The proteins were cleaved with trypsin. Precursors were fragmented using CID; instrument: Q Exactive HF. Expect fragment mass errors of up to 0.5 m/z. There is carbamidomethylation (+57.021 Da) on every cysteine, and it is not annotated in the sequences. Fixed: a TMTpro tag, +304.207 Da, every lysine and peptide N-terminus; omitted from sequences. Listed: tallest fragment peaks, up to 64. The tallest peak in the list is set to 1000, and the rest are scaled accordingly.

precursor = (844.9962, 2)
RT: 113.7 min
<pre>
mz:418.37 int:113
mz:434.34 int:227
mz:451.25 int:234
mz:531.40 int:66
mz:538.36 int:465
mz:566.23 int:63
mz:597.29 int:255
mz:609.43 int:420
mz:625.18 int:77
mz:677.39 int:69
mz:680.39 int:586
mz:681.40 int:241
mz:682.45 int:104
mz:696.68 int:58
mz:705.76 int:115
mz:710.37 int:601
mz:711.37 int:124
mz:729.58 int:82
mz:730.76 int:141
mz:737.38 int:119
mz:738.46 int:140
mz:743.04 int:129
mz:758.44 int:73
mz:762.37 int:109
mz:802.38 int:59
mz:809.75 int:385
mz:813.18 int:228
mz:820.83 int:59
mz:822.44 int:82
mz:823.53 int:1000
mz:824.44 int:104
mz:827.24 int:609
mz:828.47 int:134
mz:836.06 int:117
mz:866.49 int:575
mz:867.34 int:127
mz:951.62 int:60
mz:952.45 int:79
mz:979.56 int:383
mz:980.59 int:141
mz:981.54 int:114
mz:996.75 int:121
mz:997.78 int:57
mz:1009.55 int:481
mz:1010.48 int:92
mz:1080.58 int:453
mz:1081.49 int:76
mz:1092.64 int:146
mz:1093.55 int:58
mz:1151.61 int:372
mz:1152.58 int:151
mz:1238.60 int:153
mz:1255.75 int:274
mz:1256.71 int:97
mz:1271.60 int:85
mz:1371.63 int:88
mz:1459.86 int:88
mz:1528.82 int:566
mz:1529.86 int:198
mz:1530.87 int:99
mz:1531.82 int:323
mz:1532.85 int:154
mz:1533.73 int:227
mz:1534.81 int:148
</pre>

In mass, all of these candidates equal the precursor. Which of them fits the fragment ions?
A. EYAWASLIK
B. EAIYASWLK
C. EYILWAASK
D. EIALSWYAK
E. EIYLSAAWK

(C)

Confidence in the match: 0.99
Interpreted peaks: y1+ (451.25), y2+ (538.36), y3+ (609.43), y4+ (680.39), y5+ (866.49), y6+ (979.56), y7+ (1092.64), y8+ (1255.75), b2+ (597.29), b3+ (710.37), b4+ (823.53), b5+ (1009.55), b6+ (1080.58), b7+ (1151.61), b8+ (1238.60), b1+ or y1-NH3+ (434.34), precursor-H2O++ (836.06), y4+ iso1 (681.40), b3+ iso1 (711.37), b4+ iso1 (824.44), y5+ iso1 (867.34), y6+ iso1 (980.59), b5+ iso1 (1010.48), b6+ iso1 (1081.49), y7+ iso1 (1093.55), b7+ iso1 (1152.58), y8+ iso1 (1256.71)